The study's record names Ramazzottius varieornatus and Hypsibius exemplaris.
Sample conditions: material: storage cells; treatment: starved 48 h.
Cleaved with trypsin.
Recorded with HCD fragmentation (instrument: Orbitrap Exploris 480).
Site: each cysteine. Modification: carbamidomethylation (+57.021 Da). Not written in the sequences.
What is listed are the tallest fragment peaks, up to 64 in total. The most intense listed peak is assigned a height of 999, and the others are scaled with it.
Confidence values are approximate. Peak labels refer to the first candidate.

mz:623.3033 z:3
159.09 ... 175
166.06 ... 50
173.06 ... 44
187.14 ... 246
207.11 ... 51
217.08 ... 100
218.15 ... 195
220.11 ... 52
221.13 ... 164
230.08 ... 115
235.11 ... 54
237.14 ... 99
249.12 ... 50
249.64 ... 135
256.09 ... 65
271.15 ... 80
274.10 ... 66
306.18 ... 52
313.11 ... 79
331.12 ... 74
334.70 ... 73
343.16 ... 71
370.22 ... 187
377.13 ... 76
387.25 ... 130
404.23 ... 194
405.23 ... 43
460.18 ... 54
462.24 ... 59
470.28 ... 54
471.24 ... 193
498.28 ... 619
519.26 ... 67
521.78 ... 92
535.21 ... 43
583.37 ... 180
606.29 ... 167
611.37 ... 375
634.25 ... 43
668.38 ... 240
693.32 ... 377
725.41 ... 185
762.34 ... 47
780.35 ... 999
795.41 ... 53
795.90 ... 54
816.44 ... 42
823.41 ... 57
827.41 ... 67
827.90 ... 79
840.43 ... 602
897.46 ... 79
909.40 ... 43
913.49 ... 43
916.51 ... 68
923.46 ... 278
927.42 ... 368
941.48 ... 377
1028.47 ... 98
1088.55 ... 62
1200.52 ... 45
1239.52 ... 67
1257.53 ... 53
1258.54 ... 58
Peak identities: 218.15 -> y2 +AK | 404.23 -> y3 +W | 519.26 -> y4 +D | 606.29 -> y5 +S | 693.32 -> y6 +S | 780.35 -> y7 +S | 927.42 -> y8 +F | 1028.47 -> y9 +T | 1200.52 -> y11 +GD | 271.15 -> b2 +RN | 370.22 -> b3 +V | 498.28 -> b4 +Q | 249.64 -> b4++ | 611.37 -> b5 +L | 306.18 -> b5++ | 668.38 -> b6 +G | 334.70 -> b6++ | 725.41 -> b7 +G | 840.43 -> b8 +D | 941.48 -> b9 +T | 471.24 -> b9++ | 1088.55 -> b10 +F | 762.34 -> y7-H2O | 823.41 -> b8-NH3 | 923.46 -> b9-H2O | 462.24 -> b9-H2O++ | 470.28 -> a4 | 583.37 -> a5 | 173.06 -> internal GD | 207.11 -> internal FS-CO | 217.08 -> internal DT | 221.13 -> internal TF-CO | 230.08 -> internal GGD | 235.11 -> internal FS | 249.12 -> internal TF | 256.09 -> internal GDT-H2O | 274.10 -> internal GDT | 331.12 -> internal GGDT | 343.16 -> internal LGGD | 377.13 -> internal SSSD | 460.18 -> internal SDWA | 159.09 -> immonium W
Candidates:
  RNVQLGGDTFSSSDWAK | very high
Calculated mass: 1866.8860 Da; Error: +1.1 ppm; Intensity explained: 83%; Cleavages seen: 14 of 16; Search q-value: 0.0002; Protein match: Metalloendopeptidase (RvY_04440-1, A0A1D1UYF1); Protein positions: 255-271; Residues the ladder does not order: R1-N2, A16-K17